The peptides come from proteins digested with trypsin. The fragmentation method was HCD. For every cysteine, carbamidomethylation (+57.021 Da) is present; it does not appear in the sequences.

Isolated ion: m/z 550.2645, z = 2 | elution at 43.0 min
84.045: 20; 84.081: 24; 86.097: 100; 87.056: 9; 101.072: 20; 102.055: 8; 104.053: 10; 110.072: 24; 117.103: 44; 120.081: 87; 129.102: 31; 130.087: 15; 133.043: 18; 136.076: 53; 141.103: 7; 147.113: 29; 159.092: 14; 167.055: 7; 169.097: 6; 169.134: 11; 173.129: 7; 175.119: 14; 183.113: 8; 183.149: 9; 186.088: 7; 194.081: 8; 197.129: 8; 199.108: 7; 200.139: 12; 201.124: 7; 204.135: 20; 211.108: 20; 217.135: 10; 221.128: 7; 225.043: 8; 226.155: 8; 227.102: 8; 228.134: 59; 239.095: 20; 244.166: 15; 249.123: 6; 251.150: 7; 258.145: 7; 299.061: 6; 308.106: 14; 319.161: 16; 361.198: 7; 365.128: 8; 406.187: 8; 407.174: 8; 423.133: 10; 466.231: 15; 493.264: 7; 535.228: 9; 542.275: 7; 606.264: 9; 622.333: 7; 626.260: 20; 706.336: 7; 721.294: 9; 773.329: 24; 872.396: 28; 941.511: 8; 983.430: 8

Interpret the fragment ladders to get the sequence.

Precursor neutral mass is 1098.514 Da (m/z 550.2645, charge state 2+).

y series, read from the C-terminus, starting from water plus a proton (19.018):
y1 147.113: +128.095 = K
y2 204.135: +57.022 = G
y3 319.161: +115.026 = D
y4 466.231: +147.070 = F
y5 626.260: +160.029 = C(+57.02)
y6 773.329: +147.069 = F
y7 872.396: +99.067 = V
Remainder from the last y ion to MH+: 227.13 = a gap that could be A + R, or L/I + N, or Q + V

Together the steps give {227.13}VFCFDGK, with each open stretch written as its mass.

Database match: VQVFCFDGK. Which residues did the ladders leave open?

227.13: VQ, 227.127 by calculation
Total: 1098.517 Da calculated, 1098.514 Da from the precursor.

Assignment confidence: near certain, 99%
Peak identities: 84.045 Q-17 immonium; 84.081 K-17 immonium; 101.072 Q immonium; 120.081 F immonium; 129.102 y1-18; 130.087 y1-17; 133.043 C(cam) immonium; 147.113 y1; 200.139 a2; 204.135 y2; 211.108 b2-17; 228.134 b2; 319.161 y3; 407.174 internal VFC; 423.133 internal CFD; 466.231 y4; 626.260 y5; 773.329 y6; 872.396 y7; 983.430 y8-17